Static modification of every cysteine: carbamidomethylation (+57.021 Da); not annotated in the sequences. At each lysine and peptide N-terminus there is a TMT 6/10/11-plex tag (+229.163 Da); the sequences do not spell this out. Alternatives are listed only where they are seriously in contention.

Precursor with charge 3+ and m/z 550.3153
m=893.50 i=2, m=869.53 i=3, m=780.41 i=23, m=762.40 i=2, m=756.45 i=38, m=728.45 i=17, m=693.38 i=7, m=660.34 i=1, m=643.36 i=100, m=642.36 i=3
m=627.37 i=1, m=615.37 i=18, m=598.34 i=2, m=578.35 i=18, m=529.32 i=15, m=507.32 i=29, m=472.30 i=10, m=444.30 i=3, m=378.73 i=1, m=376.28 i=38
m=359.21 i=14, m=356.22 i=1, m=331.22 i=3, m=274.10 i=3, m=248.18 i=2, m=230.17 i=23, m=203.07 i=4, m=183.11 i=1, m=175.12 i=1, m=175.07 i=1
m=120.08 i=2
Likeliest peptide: EIGNIISDAMK
Estimated confidence: high, 99%
Modifications: only the fixed ones
Elemental formula: C66[13C]8H127N15[15N]2O22S
Calculated mass: 1647.9271 Da
Precursor error: -1.9 ppm
Matched intensity: 96%
Bonds covered: 10 of 10
From protein: 60 kDa heat shock protein, mitochondrial (HSPD1, P10809)
Protein positions: 181-191
Protein's organism: Homo sapiens
Residues whose order the peaks leave open: none
Assigned peaks: 643.36 (b4), 756.45 (b5), 376.28 (y1), 507.32 (y2), 780.41 (y5), 230.17 (intact tag), 578.35 (y3), 615.37 (a4), 728.45 (a5), 529.32 (b3), 359.21 (b1), 472.30 (b2), 693.38 (y4), 203.07 (internal SD), 331.22 (a1), 274.10 (internal SDA), 869.53 (b6), 444.30 (a2), 893.50 (y6), 762.40 (y5-H2O), 175.07 (internal SD-CO)

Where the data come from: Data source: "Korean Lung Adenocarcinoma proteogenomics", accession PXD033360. Sample species: Homo sapiens. Sample conditions: material: lung tissue; clinical group: never-smoker lung adenocarcinoma without EGFR or ALK alteration; extract: tryptic peptides, high-pH reversed-phase fraction, global proteome; fraction: 1. The proteins had been digested by trypsin. Mass spectrometer Q Exactive, fragmentation HCD.